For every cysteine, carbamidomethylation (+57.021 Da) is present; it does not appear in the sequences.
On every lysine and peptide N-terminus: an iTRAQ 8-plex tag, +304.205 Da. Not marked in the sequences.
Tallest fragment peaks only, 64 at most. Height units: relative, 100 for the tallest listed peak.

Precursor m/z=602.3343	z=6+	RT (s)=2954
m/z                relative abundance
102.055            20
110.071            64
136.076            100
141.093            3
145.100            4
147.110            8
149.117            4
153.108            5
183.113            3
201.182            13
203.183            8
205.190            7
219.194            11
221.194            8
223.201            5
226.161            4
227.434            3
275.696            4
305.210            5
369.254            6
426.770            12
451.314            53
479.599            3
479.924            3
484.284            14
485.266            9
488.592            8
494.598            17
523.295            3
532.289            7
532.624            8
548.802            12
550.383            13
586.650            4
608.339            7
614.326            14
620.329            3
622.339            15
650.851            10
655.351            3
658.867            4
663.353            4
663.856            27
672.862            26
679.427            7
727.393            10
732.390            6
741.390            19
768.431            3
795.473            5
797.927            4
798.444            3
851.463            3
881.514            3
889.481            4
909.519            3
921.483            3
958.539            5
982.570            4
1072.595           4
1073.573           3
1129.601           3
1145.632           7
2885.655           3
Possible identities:
1. KDDEFTHLYTLIVRPDNTYEVK | very high
Elemental formula: C143[13C]21H258N39[15N]3O48
Mass error: -0.9 ppm
Ion assignments: 102.06 = Imm-E; 110.07 = Imm-H; 136.08 = Imm-Y; 226.16 = y1²⁺; 275.70 = y2²⁺; 305.21 = cleaved tag; 369.25 = b1²⁺; 426.77 = b2²⁺; 451.31 = y1; 484.28 = b3²⁺; 494.60 = b7³⁺; 532.29 = b8³⁺; 532.62 = b8³⁺ iso1; 548.80 = b4²⁺; 550.38 = y2; 586.65 = b9³⁺; 620.33 = b10³⁺; 622.34 = b5²⁺; 663.86 = b6-H2O²⁺; 672.86 = b6²⁺; 679.43 = y3; 732.39 = b7-H2O²⁺; 741.39 = b7²⁺; 797.93 = b8²⁺; 851.46 = b16³⁺; 889.48 = b17³⁺; 921.48 = b10-NH3²⁺

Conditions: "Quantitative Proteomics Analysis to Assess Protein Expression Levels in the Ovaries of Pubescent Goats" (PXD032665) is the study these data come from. Species sampled: Capra hircus. Proteins were subjected to digestion with trypsin. These spectra were measured on Q Exactive HF.